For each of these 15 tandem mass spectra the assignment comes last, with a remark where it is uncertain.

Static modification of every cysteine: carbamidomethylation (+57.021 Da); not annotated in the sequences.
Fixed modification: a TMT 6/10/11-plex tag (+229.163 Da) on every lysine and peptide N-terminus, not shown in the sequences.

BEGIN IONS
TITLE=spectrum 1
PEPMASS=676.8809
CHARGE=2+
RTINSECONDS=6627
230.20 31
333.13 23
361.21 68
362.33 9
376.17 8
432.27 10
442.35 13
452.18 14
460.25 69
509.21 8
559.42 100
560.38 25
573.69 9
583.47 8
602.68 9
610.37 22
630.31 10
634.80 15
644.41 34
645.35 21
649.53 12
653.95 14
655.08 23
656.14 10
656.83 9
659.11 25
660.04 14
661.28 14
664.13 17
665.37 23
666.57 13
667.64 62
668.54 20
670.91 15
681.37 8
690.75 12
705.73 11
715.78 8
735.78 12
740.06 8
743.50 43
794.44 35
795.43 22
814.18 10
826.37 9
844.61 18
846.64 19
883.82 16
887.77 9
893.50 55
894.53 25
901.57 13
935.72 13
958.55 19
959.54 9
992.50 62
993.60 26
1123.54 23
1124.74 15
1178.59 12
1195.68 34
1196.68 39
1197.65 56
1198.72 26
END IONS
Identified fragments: no assignments
ID: unassigned

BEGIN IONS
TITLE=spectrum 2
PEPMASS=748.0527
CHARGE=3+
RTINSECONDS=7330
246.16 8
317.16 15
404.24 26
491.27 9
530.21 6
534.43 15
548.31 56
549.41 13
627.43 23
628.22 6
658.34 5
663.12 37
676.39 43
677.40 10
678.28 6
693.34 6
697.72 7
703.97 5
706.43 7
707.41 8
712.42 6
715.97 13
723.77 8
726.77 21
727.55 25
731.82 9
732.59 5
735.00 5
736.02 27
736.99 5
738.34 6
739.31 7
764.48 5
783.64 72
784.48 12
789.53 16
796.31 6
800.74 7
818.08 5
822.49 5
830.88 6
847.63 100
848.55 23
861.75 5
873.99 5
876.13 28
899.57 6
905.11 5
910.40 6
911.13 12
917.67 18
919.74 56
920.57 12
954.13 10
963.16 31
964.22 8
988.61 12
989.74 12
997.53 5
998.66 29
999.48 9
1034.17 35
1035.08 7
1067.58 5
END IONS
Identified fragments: no assignments
ID: none found

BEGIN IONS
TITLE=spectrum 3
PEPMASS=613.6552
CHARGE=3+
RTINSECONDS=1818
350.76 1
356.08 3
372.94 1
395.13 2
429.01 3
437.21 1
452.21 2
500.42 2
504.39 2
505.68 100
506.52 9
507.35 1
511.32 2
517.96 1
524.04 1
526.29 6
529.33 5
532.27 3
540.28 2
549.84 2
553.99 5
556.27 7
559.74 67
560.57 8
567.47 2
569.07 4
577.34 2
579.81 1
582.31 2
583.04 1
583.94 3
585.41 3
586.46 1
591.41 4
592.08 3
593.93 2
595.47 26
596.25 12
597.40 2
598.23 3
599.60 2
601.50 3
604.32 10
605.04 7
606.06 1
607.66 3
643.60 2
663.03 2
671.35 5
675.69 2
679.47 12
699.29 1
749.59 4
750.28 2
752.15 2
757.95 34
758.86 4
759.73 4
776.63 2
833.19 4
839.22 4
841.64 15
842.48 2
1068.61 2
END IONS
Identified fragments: no assignments
ID: unknown

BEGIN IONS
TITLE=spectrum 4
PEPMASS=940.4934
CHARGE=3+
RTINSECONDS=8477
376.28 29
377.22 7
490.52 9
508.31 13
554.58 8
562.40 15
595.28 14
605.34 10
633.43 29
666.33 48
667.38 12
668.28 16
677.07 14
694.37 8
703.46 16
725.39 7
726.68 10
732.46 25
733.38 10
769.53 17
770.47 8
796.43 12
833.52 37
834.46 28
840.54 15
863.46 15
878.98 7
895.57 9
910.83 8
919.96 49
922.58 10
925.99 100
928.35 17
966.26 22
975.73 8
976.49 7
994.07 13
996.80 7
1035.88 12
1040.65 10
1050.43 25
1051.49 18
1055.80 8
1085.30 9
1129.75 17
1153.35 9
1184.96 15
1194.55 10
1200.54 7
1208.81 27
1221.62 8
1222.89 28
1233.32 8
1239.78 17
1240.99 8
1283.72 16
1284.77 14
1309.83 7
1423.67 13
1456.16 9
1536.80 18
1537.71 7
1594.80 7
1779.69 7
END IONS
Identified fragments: no assignments
ID: not identified

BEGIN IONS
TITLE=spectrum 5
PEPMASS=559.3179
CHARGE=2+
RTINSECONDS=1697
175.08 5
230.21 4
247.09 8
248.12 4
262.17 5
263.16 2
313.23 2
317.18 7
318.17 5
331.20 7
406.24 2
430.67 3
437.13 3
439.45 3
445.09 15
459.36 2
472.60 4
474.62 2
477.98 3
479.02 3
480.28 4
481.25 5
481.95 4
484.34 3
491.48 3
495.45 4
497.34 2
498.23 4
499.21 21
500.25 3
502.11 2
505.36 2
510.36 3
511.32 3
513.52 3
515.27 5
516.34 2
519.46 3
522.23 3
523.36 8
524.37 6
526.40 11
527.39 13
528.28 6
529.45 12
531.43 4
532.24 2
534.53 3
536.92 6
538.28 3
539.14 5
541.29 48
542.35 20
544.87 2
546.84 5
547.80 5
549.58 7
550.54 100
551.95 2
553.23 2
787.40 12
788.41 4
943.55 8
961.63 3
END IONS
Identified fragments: no assignments
ID: none found

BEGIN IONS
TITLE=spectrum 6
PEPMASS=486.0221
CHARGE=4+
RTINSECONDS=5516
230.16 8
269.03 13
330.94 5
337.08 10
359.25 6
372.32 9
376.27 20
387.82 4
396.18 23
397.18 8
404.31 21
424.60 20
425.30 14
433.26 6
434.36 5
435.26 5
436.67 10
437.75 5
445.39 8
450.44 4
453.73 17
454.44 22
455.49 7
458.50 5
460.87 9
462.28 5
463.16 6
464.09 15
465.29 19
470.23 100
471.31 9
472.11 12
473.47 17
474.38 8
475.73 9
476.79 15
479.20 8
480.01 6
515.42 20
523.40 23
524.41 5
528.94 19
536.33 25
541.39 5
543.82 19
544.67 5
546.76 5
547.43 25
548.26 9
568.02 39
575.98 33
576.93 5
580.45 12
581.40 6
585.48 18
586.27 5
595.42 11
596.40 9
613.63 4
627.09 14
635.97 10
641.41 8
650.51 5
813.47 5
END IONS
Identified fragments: no assignments
ID: unknown

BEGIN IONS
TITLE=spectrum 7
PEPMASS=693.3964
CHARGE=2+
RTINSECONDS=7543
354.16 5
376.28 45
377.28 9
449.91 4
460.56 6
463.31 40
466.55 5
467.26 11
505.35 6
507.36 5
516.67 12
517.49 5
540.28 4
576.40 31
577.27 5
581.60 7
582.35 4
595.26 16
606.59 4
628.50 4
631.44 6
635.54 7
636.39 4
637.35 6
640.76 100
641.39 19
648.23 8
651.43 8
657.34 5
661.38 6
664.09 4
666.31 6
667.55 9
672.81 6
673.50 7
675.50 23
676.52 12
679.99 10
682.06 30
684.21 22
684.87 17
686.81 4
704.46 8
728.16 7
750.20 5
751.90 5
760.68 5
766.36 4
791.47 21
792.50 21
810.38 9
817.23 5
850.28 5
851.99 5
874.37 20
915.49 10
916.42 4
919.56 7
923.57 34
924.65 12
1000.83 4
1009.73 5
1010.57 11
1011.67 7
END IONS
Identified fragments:
376.28 y1
377.28 b1
463.31 y2
576.40 y3
595.26 b3
673.50 y4-NH3
684.21 prec-H2O++
791.47 y5
810.38 b5
923.57 b6
924.65 b6 isotope
1010.57 b7
1011.67 b7 isotope
ID: FM(ox)ATNLSK
Estimated probability: 60%
Other candidates: none found

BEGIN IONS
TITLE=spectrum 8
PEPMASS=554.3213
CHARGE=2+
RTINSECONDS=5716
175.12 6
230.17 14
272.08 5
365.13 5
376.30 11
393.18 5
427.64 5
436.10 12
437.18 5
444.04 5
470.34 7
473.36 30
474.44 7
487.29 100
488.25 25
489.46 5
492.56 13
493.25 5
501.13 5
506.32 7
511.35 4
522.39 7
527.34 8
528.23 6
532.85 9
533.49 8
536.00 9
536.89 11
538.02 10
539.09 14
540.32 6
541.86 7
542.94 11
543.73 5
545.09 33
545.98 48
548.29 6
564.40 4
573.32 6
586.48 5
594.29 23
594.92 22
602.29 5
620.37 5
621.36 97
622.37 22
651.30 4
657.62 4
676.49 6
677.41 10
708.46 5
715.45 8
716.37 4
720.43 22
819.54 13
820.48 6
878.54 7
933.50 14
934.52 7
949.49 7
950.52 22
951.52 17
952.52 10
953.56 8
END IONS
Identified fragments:
175.12 y1
272.08 y2-NH3
393.18 b1
470.34 y4-NH3
487.29 y4
506.32 b2
545.09 prec-H2O++
602.29 y5
621.36 b3
622.37 b3 isotope
715.45 y6
716.37 y6 isotope
720.43 b4
819.54 b5
820.48 b5 isotope
933.50 b6
934.52 b6 isotope
ID: YLDVVNR
Estimated probability: 85%
Other candidates: none found
Modified residues: only the fixed ones | Order not fixed by the main ion series: none

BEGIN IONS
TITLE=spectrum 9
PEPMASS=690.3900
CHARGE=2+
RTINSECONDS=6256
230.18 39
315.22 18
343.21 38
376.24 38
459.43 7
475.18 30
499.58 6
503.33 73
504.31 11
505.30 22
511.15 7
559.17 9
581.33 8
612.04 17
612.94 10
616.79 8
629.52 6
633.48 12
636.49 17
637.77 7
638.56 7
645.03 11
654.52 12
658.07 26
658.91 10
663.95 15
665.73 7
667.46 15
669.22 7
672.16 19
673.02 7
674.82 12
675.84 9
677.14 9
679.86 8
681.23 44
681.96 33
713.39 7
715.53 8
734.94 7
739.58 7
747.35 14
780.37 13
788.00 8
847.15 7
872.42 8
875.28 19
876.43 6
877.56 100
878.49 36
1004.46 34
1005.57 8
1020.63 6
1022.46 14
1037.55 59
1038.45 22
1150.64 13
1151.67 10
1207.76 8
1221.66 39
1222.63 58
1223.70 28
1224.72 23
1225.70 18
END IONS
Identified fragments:
315.22 a1
343.21 b1
376.24 y1
475.18 a2
503.33 b2
504.31 b2 isotope
505.30 y2
633.48 y3
681.23 prec-H2O++
747.35 b4
780.37 y4
877.56 y5
878.49 y5 isotope
1004.46 b6
1005.57 b6 isotope
1020.63 y6-NH3
1037.55 y6
1038.45 y6 isotope
ID: LCPFQEK
Estimated probability: 90%
Other candidates: none found
Modified residues: only the fixed ones | Order not fixed by the main ion series: none

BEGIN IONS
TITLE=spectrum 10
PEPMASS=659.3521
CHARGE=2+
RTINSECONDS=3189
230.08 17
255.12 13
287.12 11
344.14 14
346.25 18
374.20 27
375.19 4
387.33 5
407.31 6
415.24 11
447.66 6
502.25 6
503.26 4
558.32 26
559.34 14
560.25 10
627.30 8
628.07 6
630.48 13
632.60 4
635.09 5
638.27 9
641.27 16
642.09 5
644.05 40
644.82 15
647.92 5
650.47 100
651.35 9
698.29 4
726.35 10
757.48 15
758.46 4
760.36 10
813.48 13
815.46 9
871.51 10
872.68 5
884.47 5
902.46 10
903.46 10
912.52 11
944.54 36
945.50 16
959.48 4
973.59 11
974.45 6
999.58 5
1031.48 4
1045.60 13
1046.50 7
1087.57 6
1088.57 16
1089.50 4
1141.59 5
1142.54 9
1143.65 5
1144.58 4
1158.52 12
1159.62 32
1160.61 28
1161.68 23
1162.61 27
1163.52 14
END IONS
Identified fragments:
287.12 b1
346.25 a2
374.20 b2
375.19 b2 isotope
558.32 b4
627.30 a5
650.47 prec-H2O++
726.35 b6
760.36 y8
813.48 b7
884.47 a8
912.52 b8
944.54 y10
945.50 y10 isotope
999.58 b9
1031.48 y11
ID: GSPSPASVSSGR
Estimated probability: 90%
Other candidates: none found
Modified residues: only the fixed ones | Order not fixed by the main ion series: P3-S4, P5-A6, S10-R12

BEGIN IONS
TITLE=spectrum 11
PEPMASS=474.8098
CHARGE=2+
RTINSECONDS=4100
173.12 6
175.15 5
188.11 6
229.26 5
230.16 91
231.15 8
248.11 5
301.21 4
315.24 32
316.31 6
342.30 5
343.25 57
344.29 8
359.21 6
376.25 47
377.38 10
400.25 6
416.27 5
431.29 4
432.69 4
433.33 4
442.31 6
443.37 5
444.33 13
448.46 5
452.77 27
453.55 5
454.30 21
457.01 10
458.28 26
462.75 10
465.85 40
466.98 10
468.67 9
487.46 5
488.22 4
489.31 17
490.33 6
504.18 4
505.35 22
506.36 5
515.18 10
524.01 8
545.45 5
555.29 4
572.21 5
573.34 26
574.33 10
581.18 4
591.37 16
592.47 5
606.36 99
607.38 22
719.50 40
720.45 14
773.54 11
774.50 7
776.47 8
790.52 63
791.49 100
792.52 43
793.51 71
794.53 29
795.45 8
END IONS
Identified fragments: no assignments
ID: none found

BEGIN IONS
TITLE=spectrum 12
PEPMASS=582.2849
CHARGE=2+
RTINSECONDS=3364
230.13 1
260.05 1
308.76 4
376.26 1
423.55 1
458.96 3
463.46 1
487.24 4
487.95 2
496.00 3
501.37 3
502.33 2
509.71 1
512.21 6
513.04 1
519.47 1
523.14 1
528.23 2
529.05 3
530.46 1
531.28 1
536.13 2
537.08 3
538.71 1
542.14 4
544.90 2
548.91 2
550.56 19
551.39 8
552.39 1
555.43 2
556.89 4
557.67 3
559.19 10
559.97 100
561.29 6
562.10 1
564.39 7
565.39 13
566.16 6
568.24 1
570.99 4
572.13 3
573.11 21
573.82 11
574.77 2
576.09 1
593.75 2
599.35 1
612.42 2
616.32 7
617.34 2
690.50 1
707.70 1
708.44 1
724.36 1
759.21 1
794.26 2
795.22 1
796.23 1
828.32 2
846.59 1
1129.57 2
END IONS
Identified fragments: no assignments
ID: no reliable match

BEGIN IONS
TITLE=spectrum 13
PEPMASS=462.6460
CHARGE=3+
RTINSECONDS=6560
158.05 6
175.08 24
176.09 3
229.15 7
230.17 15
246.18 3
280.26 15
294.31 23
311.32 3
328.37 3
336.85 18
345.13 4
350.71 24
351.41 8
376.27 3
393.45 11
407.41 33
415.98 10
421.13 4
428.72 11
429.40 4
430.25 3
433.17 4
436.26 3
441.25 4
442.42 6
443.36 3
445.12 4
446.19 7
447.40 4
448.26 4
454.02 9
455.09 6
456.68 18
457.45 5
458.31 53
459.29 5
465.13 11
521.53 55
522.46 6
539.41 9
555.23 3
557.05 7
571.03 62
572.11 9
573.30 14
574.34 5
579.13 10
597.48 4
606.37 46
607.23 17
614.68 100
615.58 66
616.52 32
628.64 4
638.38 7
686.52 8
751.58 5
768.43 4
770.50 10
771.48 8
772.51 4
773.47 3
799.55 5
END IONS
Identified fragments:
175.08 y1
246.18 y2
294.31 b1++
345.13 y3
350.71 b2++
407.41 b3++
458.31 y4
459.29 y4 isotope
465.13 b4++
521.53 b5++
571.03 b6++
573.30 y5
574.34 y5 isotope
606.37 b7++
686.52 y6
799.55 y7
ID: KLLDIVAR
Estimated probability: 95%
Other candidates: none found
Modified residues: only the fixed ones | Order not fixed by the main ion series: none

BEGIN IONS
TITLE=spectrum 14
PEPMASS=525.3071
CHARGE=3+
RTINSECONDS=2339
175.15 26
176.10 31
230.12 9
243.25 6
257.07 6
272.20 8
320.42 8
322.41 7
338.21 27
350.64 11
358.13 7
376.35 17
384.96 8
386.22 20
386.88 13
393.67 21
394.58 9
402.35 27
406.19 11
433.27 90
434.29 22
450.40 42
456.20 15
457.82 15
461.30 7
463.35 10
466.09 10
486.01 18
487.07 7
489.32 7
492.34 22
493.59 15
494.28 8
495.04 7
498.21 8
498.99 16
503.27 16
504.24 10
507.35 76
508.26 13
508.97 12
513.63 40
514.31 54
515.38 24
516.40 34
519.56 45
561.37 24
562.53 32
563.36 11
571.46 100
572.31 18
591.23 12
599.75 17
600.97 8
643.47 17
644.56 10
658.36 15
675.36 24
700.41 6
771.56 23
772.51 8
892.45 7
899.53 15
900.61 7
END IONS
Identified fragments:
338.21 y4++
376.35 y1
386.22 b5++
433.27 y2
434.29 y2 isotope
450.40 b6++
519.56 prec-H2O+++
562.53 b8-H2O++
571.46 b8++ or b3
599.75 b9++
658.36 y4-NH3
675.36 y4
899.53 b6
900.61 b6 isotope
ID: NRAAQEELGK
Estimated probability: 40%
Other candidates: none found

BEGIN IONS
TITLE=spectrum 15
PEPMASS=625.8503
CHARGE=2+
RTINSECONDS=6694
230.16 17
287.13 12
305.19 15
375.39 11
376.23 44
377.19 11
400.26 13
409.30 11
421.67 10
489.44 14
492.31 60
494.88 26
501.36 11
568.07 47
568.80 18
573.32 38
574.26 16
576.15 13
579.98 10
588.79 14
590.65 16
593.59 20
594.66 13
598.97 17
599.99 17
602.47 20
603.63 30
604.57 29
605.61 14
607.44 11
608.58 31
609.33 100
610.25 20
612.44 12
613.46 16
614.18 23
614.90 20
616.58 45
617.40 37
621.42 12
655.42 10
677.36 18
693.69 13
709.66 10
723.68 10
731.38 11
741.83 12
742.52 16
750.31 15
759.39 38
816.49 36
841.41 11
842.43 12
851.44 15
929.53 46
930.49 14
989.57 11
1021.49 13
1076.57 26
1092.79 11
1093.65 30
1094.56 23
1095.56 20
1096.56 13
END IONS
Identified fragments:
287.13 b1
305.19 y2-NH3
400.26 b2
492.31 y4
501.36 b3
612.44 b4-H2O
616.58 prec-H2O++
621.42 y5
750.31 y6
759.39 b5
816.49 b6
851.44 y7
929.53 b7
930.49 b7 isotope
1076.57 b8
ID: GLTEEGLFR
Estimated probability: 98%
Other candidates: none found
Modified residues: only the fixed ones | Order not fixed by the main ion series: none

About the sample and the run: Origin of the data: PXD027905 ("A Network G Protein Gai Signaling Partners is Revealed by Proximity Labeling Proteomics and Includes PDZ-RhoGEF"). The sample analysed here came from Homo sapiens. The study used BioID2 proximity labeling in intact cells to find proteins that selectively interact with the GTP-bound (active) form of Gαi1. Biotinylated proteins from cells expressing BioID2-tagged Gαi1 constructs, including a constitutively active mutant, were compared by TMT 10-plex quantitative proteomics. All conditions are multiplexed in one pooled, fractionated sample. Reduction with DTT, chloroacetamide alkylation, trypsin digestion, C18 desalting, TMT10plex labeling, pooled, high-pH reversed-phase fractionation into 8 fractions; nano-LC C18 50 cm, Orbitrap Fusion, multinotch SPS-MS3 quantitation. The protease used was trypsin. Fragmentation was carried out by CID, with Orbitrap Fusion as the instrument. Expect fragment mass errors of up to 0.5 m/z.